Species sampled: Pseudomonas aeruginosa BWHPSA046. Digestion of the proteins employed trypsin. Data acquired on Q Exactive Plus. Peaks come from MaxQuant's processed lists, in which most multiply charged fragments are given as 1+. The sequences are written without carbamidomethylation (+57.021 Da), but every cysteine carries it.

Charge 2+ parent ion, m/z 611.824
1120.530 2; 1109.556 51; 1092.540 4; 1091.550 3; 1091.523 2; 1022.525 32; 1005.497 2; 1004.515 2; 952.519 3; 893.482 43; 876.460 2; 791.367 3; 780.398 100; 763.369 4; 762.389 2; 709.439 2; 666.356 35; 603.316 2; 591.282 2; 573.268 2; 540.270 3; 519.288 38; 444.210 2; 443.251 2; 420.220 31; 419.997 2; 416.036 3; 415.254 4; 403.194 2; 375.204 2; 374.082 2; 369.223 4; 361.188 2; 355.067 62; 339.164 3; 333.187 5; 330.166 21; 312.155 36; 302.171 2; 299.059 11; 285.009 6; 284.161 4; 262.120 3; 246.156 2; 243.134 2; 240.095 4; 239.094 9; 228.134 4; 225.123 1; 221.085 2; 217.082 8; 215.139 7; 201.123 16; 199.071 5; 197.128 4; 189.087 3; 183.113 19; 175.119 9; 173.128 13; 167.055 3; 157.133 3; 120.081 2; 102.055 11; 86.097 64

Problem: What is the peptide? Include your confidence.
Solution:
- ISEINFVSSAR (very strong)

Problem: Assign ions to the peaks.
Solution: {"780.398": "y7", "86.097": "Imm-L/I", "1109.556": "y10", "893.482": "y8", "519.288": "y5", "312.155": "b3-H2O", "666.356": "y6", "1022.525": "y9", "420.220": "y4", "330.166": "b3", "183.113": "b2-H2O", "201.123": "b2", "173.128": "a2", "102.055": "Imm-E", "175.119": "y1", "217.082": "int SE", "215.139": "int EI-CO", "333.187": "y3", "199.071": "int SE-H2O", "415.254": "a4", "1092.540": "y10-NH3", "228.134": "int IN", "763.369": "y7-NH3", "540.270": "b5-NH3", "262.120": "int NF", "1091.550": "y10-H2O", "189.087": "int SE-CO", "1004.515": "y9-H2O", "120.081": "Imm-F", "443.251": "b4", "243.134": "int EI", "246.156": "y2", "361.188": "int NFV", "1005.497": "y9-NH3", "603.316": "p-NH3^2", "302.171": "a3", "876.460": "y8-NH3", "762.389": "y7-H2O", "444.210": "int SEIN", "375.204": "int INF", "403.194": "y4-NH3", "225.123": "int EI-H2O"}

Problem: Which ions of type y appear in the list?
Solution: y1, y2, y3, y4, y5, y6, y7, y8, y9 and y10.

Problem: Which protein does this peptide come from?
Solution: HotDog ACOT-type domain-containing protein (ALP65_04310, A0A3M5EV08), residues 298 to 308; it is shared, with other genes numbering 6.

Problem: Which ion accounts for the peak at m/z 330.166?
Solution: The m/z 330.166 peak is b3, meaning the first 3 residues (ISE), charge 1+.